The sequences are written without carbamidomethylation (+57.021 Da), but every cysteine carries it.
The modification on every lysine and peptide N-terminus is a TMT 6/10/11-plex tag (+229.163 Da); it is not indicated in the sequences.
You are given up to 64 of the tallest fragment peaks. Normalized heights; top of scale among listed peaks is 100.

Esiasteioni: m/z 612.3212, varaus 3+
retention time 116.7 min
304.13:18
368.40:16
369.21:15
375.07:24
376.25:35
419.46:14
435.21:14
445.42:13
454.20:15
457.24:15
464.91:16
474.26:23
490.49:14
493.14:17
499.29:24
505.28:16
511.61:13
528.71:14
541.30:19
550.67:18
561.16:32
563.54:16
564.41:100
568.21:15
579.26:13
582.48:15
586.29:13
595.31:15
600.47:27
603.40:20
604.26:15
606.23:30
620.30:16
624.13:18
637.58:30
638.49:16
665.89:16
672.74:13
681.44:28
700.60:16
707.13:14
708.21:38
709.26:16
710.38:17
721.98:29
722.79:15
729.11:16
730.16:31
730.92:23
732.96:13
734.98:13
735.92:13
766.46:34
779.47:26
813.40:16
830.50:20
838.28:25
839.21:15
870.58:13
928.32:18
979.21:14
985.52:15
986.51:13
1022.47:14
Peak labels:
564.41 b8++
708.21 y6
766.46 b12++
561.16 y5
637.58 b9++
375.07 y3
474.26 y4
304.13 y2
928.32 b6
709.26 y6 iso1
813.40 b5
457.24 b2
454.20 y8++
568.21 y10++ or b3-H2O
1022.47 y9
528.71 b7++
511.61 y9++
586.29 b3
Putative IDs:
  NLENLDQAFSVAER - 99%
Precursor mass error: -0.3 ppm | Matched intensity: 35% | Backbone bonds with an ion: 10 of 13 | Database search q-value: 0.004 | Source protein: Plectin (PLEC, Q15149) | Residues: 352-365 | Taxon: Homo sapiens | Precursor neutral mass: 1833.942 Da | Termini: one end was not made by the enzyme

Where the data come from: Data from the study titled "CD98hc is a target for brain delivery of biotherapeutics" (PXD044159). The sample was obtained from Homo sapiens. Digestion was done with trypsin. The mass spectrometer used was Orbitrap Fusion, with CID as the fragmentation method. Fragment tolerance: 0.5 m/z.